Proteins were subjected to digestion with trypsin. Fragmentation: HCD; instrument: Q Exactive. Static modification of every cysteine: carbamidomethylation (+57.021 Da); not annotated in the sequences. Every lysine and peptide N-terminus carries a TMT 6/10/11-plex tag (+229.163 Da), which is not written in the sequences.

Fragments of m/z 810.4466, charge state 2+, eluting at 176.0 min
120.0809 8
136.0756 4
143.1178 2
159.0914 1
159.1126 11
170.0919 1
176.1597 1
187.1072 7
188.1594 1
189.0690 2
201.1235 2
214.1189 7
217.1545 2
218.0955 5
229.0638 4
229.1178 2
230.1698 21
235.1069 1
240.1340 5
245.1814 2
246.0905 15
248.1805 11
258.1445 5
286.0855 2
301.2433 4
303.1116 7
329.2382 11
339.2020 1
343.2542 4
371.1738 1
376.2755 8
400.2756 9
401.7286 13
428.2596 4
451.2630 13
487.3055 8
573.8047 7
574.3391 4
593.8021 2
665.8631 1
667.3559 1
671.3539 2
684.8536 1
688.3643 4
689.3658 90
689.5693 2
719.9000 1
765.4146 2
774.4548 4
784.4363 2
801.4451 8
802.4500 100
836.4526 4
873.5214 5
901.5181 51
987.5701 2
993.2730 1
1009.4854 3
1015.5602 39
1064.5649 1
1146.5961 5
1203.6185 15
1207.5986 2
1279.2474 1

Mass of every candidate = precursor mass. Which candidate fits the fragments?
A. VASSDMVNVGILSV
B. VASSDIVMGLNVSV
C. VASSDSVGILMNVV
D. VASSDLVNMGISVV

D, which is VASSDLVNMGISVV.

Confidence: 99%
Ions assigned: int. SV-CO = 159.1126; int. SV = 187.1072; int. MG = 189.0690; int. IS = 201.1235; int. VN = 214.1189; y(2) = 217.1545; int. NM-CO = 218.0955; int. DL = 229.1178; intact tag = 230.1698; int. GIS-H2O = 240.1340; int. NM = 246.0905; int. GIS = 258.1445; a(1) = 301.2433; int. NMG = 303.1116; b(1) = 329.2382; b(2) = 400.2756; b(3) = 487.3055; b(4) = 574.3391; b(5)-H2O = 671.3539; b(5) = 689.3658; a(6) = 774.4548; b(6)-H2O = 784.4363; parent-H2O^2 = 801.4451; b(6) = 802.4500; a(7) = 873.5214; b(7) = 901.5181; a(8) = 987.5701; b(8) = 1015.5602; b(9) = 1146.5961; b(10) = 1203.6185